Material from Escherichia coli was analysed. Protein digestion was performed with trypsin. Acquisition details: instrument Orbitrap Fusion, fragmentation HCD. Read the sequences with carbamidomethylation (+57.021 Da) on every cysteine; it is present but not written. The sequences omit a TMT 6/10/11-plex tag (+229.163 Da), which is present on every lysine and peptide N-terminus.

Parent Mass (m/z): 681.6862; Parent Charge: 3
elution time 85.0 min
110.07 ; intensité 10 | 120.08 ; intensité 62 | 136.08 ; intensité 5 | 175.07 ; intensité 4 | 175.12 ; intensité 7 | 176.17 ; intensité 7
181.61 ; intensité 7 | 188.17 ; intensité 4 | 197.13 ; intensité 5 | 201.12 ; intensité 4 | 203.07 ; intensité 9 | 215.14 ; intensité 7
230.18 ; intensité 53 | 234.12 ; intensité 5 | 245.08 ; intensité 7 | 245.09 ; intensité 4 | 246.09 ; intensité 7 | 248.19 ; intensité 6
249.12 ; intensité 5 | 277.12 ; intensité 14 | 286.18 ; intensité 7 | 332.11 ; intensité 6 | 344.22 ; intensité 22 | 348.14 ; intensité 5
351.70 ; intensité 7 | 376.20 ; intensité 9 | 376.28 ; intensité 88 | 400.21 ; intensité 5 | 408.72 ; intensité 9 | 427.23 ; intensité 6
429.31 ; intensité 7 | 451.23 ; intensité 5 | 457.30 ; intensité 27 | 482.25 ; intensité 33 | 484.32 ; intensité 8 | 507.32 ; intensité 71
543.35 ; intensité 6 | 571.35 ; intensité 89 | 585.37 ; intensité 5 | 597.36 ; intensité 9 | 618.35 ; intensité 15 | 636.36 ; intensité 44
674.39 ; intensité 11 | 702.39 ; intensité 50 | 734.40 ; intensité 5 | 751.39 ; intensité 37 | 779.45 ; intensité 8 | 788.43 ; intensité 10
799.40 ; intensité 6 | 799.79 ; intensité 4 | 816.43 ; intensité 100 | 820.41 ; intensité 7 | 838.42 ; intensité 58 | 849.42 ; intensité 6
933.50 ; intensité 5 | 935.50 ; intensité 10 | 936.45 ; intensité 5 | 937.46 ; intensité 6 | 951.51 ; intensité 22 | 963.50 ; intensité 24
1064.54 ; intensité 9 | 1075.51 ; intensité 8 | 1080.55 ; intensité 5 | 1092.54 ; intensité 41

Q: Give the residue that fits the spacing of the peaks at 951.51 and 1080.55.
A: gap=129.04; residue=glutamate (E); residue mass=129.04

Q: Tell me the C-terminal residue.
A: That is lysine (K).

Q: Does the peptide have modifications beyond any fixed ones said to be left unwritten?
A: Nope.

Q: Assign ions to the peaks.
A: 816.43 is b5 | 571.35 is b3 | 376.28 is y1 | 507.32 is y2 | 120.08 is F immonium | 838.42 is y5 | 702.39 is b4 | 636.36 is y3 | 1092.54 is b7 | 751.39 is y4 | 457.30 is b2 | 963.50 is b6 | 951.51 is y6 | 344.22 is b1 | 618.35 is y3-H2O | 277.12 is int. FE | 674.39 is a4 | 935.50 is a6 | 788.43 is a5 | 376.20 is y4²⁺ | 1064.54 is a7 | 203.07 is int. SD | 1075.51 is b7-NH3 | 820.41 is y5-H2O | 429.31 is a2 | 246.09 is int. NM | 245.08 is int. DE | 543.35 is a3 | 799.40 is b5-NH3 | 332.11 is int. SDE | 249.12 is int. FE-CO | 1080.55 is y7 | 933.50 is y6-H2O | 201.12 is int. LS | 175.07 is int. SD-CO

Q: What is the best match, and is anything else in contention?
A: NLNMNFELSDEMK 99%

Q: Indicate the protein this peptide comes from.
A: Glutamate/aspartate import solute-binding protein (gltI, P37902), residues 278 to 290.